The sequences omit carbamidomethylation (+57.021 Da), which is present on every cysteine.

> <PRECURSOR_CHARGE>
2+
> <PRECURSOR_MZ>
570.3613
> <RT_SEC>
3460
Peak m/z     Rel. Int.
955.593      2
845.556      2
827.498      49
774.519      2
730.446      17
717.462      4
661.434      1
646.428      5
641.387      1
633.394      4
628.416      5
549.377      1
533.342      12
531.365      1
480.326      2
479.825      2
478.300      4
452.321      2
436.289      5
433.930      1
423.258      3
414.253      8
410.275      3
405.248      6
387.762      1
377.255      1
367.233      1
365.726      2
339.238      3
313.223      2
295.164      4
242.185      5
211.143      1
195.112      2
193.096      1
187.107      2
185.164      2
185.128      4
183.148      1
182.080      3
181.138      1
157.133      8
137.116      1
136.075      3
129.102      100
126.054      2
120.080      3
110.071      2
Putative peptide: ALKPPPIKLY
Probability correct: 0.99
Molecular formula: C57H94N12O12
Calculated mass: 1138.7114 Da
Error: -3.0 ppm
Share of listed intensity explained: 56%
Bond coverage: 7 of 9
Protein match: X-ray repair cross-complementing protein 6 (XRCC6, P12956)
Residues: 280-289
Neutral mass: 1138.708 Da
Order not shown by the fragments: A1-L2, P6-I7
Peaks accounted for: 136.08 [immonium Y]; 157.13 [a_2+]; 182.08 [y_1+]; 183.15 [PI-CO internal]; 185.13 [b_2+]; 195.11 [PP internal]; 211.14 [PI internal]; 242.19 [LK internal]; 295.16 [y_2+]; 313.22 [b_3+]; 339.24 [LKP internal]; 365.73 [y_6++]; 405.25 [y_3-H2O+]; 410.28 [b_4+]; 414.25 [y_7++]; 423.26 [y_3+]; 436.29 [LKPP internal]; 452.32 [PIKL internal]; 478.30 [y_8++]; 479.83 [b_9++]; 480.33 [b_9++ isotope]; 533.34 [PPPIK internal]; 549.38 [PPIKL internal]; 633.39 [y_5+]; 646.43 [PPPIKL internal]; 717.46 [b_7+]; 730.45 [y_6+]; 827.50 [y_7+]; 845.56 [b_8+]; 955.59 [y_8+]

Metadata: The biological source of the sample is Homo sapiens. Fragmented using HCD.